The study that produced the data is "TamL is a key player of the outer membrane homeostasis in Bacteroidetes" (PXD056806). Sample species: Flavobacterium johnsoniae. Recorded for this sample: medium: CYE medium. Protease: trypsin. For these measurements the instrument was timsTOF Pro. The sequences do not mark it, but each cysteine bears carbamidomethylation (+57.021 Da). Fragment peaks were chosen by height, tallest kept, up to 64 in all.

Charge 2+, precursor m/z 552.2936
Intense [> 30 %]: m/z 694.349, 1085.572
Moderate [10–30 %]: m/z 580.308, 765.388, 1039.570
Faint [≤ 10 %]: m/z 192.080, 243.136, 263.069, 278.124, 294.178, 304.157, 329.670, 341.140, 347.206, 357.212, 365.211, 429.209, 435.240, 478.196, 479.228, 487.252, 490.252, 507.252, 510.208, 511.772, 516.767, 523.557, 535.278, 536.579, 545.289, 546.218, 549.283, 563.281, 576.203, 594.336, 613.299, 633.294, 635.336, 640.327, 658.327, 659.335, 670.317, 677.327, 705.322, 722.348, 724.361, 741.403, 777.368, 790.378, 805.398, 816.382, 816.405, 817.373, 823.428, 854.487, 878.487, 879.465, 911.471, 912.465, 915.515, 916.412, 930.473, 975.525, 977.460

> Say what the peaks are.
y4: 580.308
y5 +N: 694.349
y6 +A: 765.388
y8 +PL: 975.525
y4-NH3: 563.281
y5-NH3: 677.327
b5-NH3: 507.252
b6-NH3: 670.317

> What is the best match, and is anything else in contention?
QPLANYLER
ID confidence: 99%
Other candidates: none

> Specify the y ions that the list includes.
y4, y5, y6 and y8.